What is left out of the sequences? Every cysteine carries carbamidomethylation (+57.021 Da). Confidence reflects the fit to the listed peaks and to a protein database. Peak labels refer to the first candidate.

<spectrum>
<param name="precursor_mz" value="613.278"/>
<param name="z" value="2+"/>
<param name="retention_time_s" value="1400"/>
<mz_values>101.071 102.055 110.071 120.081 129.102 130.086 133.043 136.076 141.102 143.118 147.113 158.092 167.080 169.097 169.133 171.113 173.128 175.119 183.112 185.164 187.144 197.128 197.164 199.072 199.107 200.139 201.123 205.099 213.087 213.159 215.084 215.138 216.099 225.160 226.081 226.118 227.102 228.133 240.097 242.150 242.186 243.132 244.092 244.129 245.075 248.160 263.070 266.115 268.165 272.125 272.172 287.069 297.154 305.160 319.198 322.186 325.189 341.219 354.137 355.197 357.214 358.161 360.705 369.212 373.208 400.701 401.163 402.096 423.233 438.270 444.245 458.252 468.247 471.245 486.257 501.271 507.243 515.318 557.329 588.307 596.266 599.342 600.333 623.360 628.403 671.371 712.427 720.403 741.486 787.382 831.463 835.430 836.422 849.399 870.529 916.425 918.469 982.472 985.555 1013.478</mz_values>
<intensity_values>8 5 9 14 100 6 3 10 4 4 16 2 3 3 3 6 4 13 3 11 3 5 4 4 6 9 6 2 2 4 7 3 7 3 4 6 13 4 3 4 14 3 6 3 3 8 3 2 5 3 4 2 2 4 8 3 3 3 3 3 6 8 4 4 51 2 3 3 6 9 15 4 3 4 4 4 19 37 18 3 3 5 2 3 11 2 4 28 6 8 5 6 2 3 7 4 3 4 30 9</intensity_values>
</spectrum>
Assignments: 175.119 y1; 322.186 y2; 423.233 y3; 720.403 y6; 360.705 y6^2; 835.430 y7; 982.472 y8; 244.092 b2; 158.092 y1-NH3; 305.160 y2-NH3; 918.469 y8-CH4SO; 226.081 b2-H2O; 216.099 a2; 102.055 immonium E; 120.081 immonium F
Candidate peptides:
- NEM(+15.99)DPSLTFR | 0.90
Modifications: oxidation on M3
Explained intensity: 14%
Backbone bonds with an ion: 6 of 9
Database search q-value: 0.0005
Order not fixed by the main ion series: N1-E2, P5-L7
Apparently also in the isolation window: LKDEIIPVATK (2+), giving 147.113 y1; 242.186 b2; 248.160 y2; 319.198 y3; 357.214 b3; 486.257 b4; 515.318 y5; 599.342 b5; 628.403 y6; 712.427 b6; 741.486 y7; 870.529 y8; 985.555 y9

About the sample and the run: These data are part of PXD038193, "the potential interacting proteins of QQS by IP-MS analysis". Origin (species): Arabidopsis thaliana. Sample details: material: anthers; time: flower stage 12-15; genotype: wild type; extract: anti-FLAG immunoprecipitation. Protease: trypsin. How were the spectra acquired? On LTQ, using HCD.